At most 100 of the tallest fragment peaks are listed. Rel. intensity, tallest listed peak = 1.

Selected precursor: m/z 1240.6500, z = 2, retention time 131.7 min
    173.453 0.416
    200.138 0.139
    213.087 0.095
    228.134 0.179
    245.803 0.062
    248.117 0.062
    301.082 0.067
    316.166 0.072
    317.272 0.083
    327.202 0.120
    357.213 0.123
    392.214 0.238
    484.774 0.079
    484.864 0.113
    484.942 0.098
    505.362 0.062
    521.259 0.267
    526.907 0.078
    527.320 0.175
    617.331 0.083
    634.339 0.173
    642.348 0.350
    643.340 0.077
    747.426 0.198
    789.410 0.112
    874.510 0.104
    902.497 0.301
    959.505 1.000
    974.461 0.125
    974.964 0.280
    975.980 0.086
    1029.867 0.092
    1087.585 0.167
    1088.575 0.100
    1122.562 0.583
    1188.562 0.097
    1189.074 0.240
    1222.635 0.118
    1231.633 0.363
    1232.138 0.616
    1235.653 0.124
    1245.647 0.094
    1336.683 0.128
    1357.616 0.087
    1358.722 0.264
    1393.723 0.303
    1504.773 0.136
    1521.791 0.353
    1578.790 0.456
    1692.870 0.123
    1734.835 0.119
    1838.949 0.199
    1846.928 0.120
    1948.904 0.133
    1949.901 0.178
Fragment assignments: 392.21 y4; 521.26 y5; 634.34 y6; 747.43 y7; 1122.56 y10; 1235.65 y11; 1336.68 y12; 1393.72 y13; 1578.79 y15; 1838.95 y17; 357.21 b3; 527.32 b5; 642.35 b6; 789.41 b7; 902.50 b8; 959.51 b9; 1087.59 b10; 1245.65 b12; 1358.72 b13; 1521.79 b14; 1846.93 b17; 1088.58 b20(2+); 1504.77 b14-NH3; 1231.63 parent-H2O(2+); 1232.14 parent-NH3(2+); 213.09 internal PD
Candidate peptides:
1) KLDGIDFLGQGTIYPDIIESGTK - 99%
PTMs: none
Chemical formula: C112H178N26O37
Error: +0.3 ppm
Matched intensity: 66%
Backbone bonds with an ion: 16 of 22
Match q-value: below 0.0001
Residues the ladder does not order: K1-D3, G4-I5, P15-D16, G21-K23

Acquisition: Anaerobic cultures treated 4 h with 50 µM urolithin M6 or DMSO; cells pelleted, PBS-washed, sonicated in Tris/NaCl lysis buffer with protease inhibitors; soluble proteins analysed by untargeted LC-MS/MS on an Orbitrap Fusion. Conditions of this sample: material: cell lysate; treatment: vehicle (DMSO); time: 4 h. The digestion used trypsin. The spectra were recorded on Orbitrap Fusion.